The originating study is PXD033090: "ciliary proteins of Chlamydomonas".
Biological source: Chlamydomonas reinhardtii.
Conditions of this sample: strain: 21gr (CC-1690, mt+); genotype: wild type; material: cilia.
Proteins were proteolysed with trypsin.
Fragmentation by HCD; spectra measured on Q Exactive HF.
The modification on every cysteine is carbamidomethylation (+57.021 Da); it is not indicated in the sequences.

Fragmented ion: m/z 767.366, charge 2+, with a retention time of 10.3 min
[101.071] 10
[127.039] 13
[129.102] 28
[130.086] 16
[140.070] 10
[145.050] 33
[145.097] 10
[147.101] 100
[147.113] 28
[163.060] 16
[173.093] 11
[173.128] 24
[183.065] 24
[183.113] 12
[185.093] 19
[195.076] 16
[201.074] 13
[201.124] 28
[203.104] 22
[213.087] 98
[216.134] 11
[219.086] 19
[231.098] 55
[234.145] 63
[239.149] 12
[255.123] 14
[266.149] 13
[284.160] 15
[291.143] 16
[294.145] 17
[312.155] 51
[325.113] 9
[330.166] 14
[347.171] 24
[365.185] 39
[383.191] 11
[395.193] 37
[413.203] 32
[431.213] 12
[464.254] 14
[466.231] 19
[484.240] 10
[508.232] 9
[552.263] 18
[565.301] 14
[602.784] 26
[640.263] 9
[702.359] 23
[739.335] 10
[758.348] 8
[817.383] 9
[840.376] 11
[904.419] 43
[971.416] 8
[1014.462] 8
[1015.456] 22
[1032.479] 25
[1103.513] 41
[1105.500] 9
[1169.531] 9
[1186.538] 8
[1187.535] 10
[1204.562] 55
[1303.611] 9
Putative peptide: ETVTAQSDHTVMSK (prob. 99%)
Formula: C62H104N18O25S
Monoisotopic mass: 1532.7141 Da
Share of listed intensity explained: 64%
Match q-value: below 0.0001
Protein's organism: Chlamydomonas reinhardtii
Measured neutral mass: 1532.717 Da
Ions assigned:
[101.071] 10 (immonium Q)
[127.039] 13 (?)
[129.102] 28 (y1-H2O)
[130.086] 16 (y1-NH3)
[140.070] 10 (?)
[145.050] 33 (?)
[145.097] 10 (internal TA-CO)
[147.101] 100 (?)
[147.113] 28 (y1)
[163.060] 16 (?)
[173.093] 11 (internal TA)
[173.128] 24 (internal TV-CO)
[183.065] 24 (?)
[183.113] 12 (internal TV-H2O)
[185.093] 19 (?)
[195.076] 16 (?)
[201.074] 13 (?)
[201.124] 28 (internal TV)
[203.104] 22 (a2)
[213.087] 98 (b2-H2O)
[216.134] 11 (y2-H2O)
[219.086] 19 (?)
[231.098] 55 (b2)
[234.145] 63 (y2)
[239.149] 12 (?)
[255.123] 14 (?)
[266.149] 13 (?)
[284.160] 15 (?)
[291.143] 16 (?)
[294.145] 17 (?)
[312.155] 51 (b3-H2O)
[325.113] 9 (?)
[330.166] 14 (b3)
[347.171] 24 (y3-H2O)
[365.185] 39 (y3)
[383.191] 11 (?)
[395.193] 37 (?)
[413.203] 32 (b4-H2O)
[431.213] 12 (b4)
[464.254] 14 (y4)
[466.231] 19 (?)
[484.240] 10 (b5-H2O)
[508.232] 9 (y9-NH3^2+)
[552.263] 18 (y10^2+)
[565.301] 14 (y5)
[602.784] 26 (y11^2+)
[640.263] 9 (?)
[702.359] 23 (y6)
[739.335] 10 (?)
[758.348] 8 (?)
[817.383] 9 (y7)
[840.376] 11 (?)
[904.419] 43 (y8)
[971.416] 8 (?)
[1014.462] 8 (y9-H2O)
[1015.456] 22 (y9-NH3)
[1032.479] 25 (y9)
[1103.513] 41 (y10)
[1105.500] 9 (?)
[1169.531] 9 (?)
[1186.538] 8 (?)
[1187.535] 10 (y11-NH3)
[1204.562] 55 (y11)
[1303.611] 9 (?)